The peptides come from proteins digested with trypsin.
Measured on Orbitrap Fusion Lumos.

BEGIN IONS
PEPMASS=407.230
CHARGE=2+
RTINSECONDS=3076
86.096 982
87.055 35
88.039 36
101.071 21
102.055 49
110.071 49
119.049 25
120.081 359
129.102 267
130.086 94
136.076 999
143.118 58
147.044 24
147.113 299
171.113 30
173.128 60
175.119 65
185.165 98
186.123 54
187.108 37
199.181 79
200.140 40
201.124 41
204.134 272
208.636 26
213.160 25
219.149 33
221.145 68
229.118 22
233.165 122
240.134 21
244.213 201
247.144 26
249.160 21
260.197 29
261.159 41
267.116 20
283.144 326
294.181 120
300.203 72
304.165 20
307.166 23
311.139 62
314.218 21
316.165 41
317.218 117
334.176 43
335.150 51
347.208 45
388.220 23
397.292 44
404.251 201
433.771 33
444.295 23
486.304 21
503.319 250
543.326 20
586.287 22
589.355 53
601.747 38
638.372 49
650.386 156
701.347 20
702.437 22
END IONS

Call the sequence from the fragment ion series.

Precursor m/z 407.230 at 2+ works out to 812.445 Da neutral mass.

y series read C-terminus first; origin at water plus a proton (19.018):
y1 147.113: +128.095 = K
y2 204.134: +57.021 = G
y3 317.218: +113.084 = L/I
y4 404.251: +87.033 = S
y5 503.319: +99.068 = V
y6 650.386: +147.067 = F
Between the last y ion and the whole peptide (MH+): 163.07 = Y

YFVSIGK matches; calculated mass 812.443 Da. Caveat: nothing in these steps tells L from I.

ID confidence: 99%
Peak identities: y1+ 147.11, y2+ 204.13, y3+ 317.22, y4+ 404.25, y5+ 503.32, y6+ 650.39, b2+ 311.14, y1-H2O+ 129.10, y1-NH3+ 130.09, y2-H2O+ 186.12, y2-NH3+ 187.11, a2+ 283.14, int(IG-CO) 143.12, int(IG) 171.11, int(SI-CO) 173.13, int(SI) 201.12, int(FV-CO) 219.15, int(FV) 247.14, int(FVS-H2O) 316.17, int(FVS) 334.18, immonium L/I 86.10, immonium F 120.08, immonium Y 136.08